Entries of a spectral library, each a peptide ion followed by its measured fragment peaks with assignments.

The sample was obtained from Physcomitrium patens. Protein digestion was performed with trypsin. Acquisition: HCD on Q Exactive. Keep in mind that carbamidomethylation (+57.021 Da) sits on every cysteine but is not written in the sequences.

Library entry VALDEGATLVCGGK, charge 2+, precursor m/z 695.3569
    102.055, 86 E immonium
    129.102, 90 y1-H2O
    139.527, 73
    143.118, 716 a2
    157.133, 161
    171.113, 999 b2
    183.113, 138
    201.123, 544
    203.118, 96
    204.134, 125 y2
    217.082, 96 int DE-CO
    229.118, 643
    245.077, 196 int DE
    257.206, 82
    261.155, 308 y3
    300.156, 206 int ALD
    303.201, 94
    344.144, 91
    353.219, 79
    373.136, 101 int DEGA
    399.221, 157 b4
    409.512, 73
    421.186, 783 y4
    518.293, 174
    520.254, 296 y5
    633.335, 259 y6
    704.370, 238
    734.386, 495 y7
    805.420, 244 y8
    862.445, 868 y9
    906.814, 90
    991.489, 438 y10
    1033.501, 165
    1106.522, 759 y11
    1108.487, 86
    1162.543, 209
    1219.579, 292
    1268.985, 88
    1423.358, 99
Match confidence: near certain, 99%